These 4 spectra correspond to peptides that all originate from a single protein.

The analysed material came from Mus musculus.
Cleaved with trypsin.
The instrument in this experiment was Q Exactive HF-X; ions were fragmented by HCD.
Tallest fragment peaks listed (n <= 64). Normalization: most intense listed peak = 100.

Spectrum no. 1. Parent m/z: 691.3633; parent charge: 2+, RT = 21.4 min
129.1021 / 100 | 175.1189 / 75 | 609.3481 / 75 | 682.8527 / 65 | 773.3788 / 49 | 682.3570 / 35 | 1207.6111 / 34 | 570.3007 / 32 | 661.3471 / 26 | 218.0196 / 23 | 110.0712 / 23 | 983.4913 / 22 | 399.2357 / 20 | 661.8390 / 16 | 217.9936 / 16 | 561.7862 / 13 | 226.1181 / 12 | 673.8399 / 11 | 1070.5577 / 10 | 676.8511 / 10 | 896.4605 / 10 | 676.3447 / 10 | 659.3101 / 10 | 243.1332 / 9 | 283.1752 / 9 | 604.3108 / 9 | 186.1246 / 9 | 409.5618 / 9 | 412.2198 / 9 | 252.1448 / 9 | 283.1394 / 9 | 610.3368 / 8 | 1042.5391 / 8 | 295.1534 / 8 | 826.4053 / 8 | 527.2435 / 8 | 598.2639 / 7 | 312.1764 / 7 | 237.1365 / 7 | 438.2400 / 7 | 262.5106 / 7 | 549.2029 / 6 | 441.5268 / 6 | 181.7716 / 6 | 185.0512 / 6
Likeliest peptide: IERSASEPSLHR
P(correct): 0.99
Peaks accounted for:
* 110.0712 = immonium H
* 175.1189 = y1
* 243.1332 = b2
* 295.1534 = y2-NH3
* 312.1764 = y2
* 399.2357 = b3
* 561.7862 = y10-NH3²⁺
* 570.3007 = y10²⁺
* 604.3108 = b11²⁺
* 609.3481 = y5
* 682.3570 = parent-H2O²⁺
* 682.8527 = parent-NH3²⁺
* 773.3788 = b7
* 896.4605 = y8
* 983.4913 = y9
* 1070.5577 = b10
* 1207.6111 = b11

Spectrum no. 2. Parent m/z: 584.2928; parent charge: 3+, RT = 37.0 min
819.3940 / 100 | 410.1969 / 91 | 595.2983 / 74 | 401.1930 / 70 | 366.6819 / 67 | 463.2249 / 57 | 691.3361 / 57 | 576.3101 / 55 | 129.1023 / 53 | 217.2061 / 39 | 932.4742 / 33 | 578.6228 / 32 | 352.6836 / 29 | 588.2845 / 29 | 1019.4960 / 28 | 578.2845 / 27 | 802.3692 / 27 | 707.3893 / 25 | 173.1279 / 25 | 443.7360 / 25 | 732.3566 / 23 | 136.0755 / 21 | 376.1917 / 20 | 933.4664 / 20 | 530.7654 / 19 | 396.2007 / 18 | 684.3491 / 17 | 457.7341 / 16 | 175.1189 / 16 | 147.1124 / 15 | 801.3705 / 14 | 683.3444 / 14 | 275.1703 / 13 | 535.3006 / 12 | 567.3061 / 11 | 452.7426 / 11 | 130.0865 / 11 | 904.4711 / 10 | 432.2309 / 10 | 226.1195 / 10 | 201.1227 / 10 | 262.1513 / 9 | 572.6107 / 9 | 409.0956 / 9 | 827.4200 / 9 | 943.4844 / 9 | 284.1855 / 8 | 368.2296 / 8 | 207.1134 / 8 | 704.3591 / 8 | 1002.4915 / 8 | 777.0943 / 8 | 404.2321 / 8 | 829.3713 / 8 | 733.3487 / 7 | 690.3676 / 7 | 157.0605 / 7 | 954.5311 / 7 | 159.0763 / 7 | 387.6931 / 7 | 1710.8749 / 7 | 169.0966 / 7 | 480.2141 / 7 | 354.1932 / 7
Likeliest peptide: RQFYHSIQDLSGGSR
P(correct): 0.99
Peaks accounted for:
* 136.0755 = immonium Y
* 173.1279 = internal SI-CO
* 175.1189 = y1
* 201.1227 = internal SI
* 262.1513 = y2
* 366.6819 = b5²⁺
* 376.1917 = y4
* 401.1930 = b6-H2O²⁺
* 410.1969 = b6²⁺
* 432.2309 = b3
* 457.7341 = b7-H2O²⁺
* 463.2249 = y5
* 530.7654 = b8²⁺
* 567.3061 = a4
* 576.3101 = y6
* 578.2845 = parent-H2O³⁺
* 578.6228 = parent-NH3³⁺
* 588.2845 = b9²⁺
* 595.2983 = b4
* 691.3361 = y7
* 704.3591 = a5
* 732.3566 = b5
* 801.3705 = b6-H2O
* 802.3692 = b6-NH3
* 819.3940 = b6
* 932.4742 = b7
* 1002.4915 = y10-NH3
* 1019.4960 = y10

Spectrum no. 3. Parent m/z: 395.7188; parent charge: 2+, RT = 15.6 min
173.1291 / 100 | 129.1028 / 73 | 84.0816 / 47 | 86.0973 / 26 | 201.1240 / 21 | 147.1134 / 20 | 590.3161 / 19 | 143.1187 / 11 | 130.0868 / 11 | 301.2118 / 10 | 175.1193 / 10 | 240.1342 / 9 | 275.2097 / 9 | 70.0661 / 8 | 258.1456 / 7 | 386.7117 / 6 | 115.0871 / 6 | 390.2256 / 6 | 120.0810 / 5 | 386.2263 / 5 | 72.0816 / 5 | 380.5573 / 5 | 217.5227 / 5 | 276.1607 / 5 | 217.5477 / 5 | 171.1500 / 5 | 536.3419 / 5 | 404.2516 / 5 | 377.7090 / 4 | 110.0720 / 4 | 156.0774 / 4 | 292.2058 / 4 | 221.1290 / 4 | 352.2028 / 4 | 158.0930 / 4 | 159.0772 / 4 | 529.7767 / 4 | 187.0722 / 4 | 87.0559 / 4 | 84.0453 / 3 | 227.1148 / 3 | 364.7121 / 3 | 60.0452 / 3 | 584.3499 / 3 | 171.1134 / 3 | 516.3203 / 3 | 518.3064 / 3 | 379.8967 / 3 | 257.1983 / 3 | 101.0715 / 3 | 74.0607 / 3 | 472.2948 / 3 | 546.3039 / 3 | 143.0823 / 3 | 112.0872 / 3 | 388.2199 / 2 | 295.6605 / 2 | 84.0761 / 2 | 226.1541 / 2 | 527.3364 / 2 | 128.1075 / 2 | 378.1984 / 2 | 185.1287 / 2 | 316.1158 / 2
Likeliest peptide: SLADEKK
P(correct): 0.95
Peaks accounted for:
* 60.0452 = a1
* 84.0453 = immonium E-H2O
* 84.0816 = immonium K-NH3
* 86.0973 = immonium L/I
* 129.1028 = y1-H2O
* 130.0868 = y1-NH3
* 147.1134 = y1
* 159.0772 = internal AD-CO
* 173.1291 = a2
* 185.1287 = internal LA
* 187.0722 = internal AD
* 201.1240 = b2
* 240.1342 = internal EK-H2O
* 257.1983 = y2-H2O
* 258.1456 = internal EK
* 275.2097 = y2
* 295.6605 = y5²⁺
* 316.1158 = internal ADE
* 352.2028 = y6²⁺
* 386.7117 = parent-H2O²⁺
* 404.2516 = y3
* 590.3161 = y5

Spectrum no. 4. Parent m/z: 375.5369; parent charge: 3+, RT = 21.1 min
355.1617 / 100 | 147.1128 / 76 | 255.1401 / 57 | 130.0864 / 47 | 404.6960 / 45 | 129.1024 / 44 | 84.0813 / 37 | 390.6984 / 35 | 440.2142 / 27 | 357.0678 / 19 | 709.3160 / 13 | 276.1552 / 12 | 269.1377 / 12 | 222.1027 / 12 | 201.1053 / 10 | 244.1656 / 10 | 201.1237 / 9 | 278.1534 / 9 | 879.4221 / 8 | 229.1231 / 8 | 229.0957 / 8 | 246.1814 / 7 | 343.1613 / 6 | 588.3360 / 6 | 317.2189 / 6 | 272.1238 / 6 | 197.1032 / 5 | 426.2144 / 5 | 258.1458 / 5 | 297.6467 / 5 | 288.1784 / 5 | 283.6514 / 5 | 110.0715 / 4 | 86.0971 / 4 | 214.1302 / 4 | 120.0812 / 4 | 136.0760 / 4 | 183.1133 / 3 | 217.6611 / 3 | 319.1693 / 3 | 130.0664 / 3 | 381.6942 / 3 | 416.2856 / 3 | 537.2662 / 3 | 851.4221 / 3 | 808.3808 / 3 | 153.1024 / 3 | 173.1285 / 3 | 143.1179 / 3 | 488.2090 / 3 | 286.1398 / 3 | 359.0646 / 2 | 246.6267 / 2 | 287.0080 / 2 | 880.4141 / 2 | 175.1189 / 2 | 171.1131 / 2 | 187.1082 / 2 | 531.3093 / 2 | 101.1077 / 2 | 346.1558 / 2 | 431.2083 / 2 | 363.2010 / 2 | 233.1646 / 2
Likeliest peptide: GRWHGDVAVK
P(correct): 0.99
Peaks accounted for:
* 84.0813 = immonium K-NH3
* 101.1077 = immonium K
* 110.0715 = immonium H
* 129.1024 = y1-H2O
* 130.0864 = y1-NH3
* 143.1179 = internal VA-CO
* 147.1128 = y1
* 171.1131 = internal VA
* 197.1032 = b2-NH3
* 214.1302 = b2
* 246.1814 = y2
* 269.1377 = b4²⁺
* 272.1238 = internal GDV
* 286.1398 = internal DVA
* 297.6467 = b5²⁺
* 317.2189 = y3
* 343.1613 = internal GDVA
* 346.1558 = b6-H2O²⁺
* 355.1617 = b6²⁺
* 363.2010 = y7²⁺
* 404.6960 = b7²⁺
* 416.2856 = y4
* 431.2083 = b8-H2O²⁺
* 440.2142 = b8²⁺
* 531.3093 = y5
* 537.2662 = b4
* 588.3360 = y6
* 709.3160 = b6
* 808.3808 = b7
* 851.4221 = a8
* 879.4221 = b8

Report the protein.
Serine/threonine-protein kinase A-Raf (Araf, P04627).

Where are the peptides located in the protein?
RQFYHSIQDLSGGSR (152-166), SLADEKK (281-287), GRWHGDVAVK (325-334), IERSASEPSLHR (575-586).

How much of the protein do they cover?
44 of 604 residues; coverage 7%.